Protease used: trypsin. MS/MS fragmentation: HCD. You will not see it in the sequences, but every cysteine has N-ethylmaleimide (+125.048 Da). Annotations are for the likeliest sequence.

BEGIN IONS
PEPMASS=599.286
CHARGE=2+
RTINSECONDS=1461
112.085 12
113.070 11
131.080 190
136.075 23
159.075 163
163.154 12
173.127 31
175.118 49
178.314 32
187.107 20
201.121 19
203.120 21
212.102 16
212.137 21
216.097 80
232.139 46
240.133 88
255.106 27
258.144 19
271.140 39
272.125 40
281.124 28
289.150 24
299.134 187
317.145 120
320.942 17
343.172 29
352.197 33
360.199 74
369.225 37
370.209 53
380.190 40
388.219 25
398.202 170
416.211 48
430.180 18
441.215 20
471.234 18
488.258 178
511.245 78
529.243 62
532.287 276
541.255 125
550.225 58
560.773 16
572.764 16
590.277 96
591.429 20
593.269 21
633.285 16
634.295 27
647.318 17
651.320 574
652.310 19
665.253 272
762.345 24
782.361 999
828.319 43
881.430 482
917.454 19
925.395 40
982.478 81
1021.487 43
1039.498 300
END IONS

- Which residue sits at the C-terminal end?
  R = arginine.

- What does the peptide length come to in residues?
  Residues: 11.

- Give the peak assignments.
  - y1, 175.118
- y2, 232.139
- y3, 360.199
- y4, 488.258
- y5, 651.320
- y6, 782.361
- y7, 881.430
- y7 2+, 441.215
- y8, 982.478
- y9, 1039.498
- b2, 159.075
- b3, 216.097
- b4, 317.145
- b5, 416.211
- y3-NH3, 343.172
- y4-NH3, 471.234
- y5-NH3, 634.295
- y9-H2O, 1021.487
- y9-H2O 2+, 511.245
- b4-H2O, 299.134
- b5-H2O, 398.202
- b6-H2O, 529.243
- a2, 131.080
- a4, 289.150
- a5, 388.219
- precursor-H2O 2+, 590.277
- int TV-CO, 173.127
- int TV, 201.121
- int GTV-H2O, 240.133
- int GTV, 258.144
- imm(R-NH3), 112.085
- imm(Y), 136.075

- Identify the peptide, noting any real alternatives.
  SAGTVMYQQGR (confidence 0.99)
Probably mixed in: DRYDDYPPR (2+, m/z 598.77): y3 369.225, y4 532.287, b4 550.225, y5 647.318, b5 665.253, y6 762.345, b6 828.319